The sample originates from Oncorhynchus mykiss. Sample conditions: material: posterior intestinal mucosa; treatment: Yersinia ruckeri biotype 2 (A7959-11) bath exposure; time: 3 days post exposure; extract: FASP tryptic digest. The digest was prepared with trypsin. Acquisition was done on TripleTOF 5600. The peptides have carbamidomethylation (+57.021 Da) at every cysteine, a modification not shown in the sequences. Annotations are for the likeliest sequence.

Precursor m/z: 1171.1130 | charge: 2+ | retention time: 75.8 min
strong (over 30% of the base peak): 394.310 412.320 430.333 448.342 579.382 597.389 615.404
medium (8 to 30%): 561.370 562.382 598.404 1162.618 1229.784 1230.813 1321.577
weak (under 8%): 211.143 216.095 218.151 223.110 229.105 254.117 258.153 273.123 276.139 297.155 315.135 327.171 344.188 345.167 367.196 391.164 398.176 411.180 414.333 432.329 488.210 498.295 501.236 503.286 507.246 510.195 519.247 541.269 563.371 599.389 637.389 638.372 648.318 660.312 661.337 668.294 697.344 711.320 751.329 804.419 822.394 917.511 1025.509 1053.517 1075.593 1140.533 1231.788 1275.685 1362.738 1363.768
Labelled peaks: 503.286 = y5 | 804.419 = y8 +AMV | 917.511 = y9 +L | 1075.593 = y11 +SA | 1162.618 = y12 +S | 1275.685 = y13 +I | 1362.738 = y14 +S | 273.123 = b3 +TGN | 519.247 = b5 +VF | 501.236 = b5-H2O | 751.329 = b7-H2O
Candidate: TGNVFYSPLSISSALAMVSLGAR
Certainty: strong
Other contenders: none in contention
Formula: C104H169N27O32S; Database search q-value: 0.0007; Observed mass: 2340.211 Da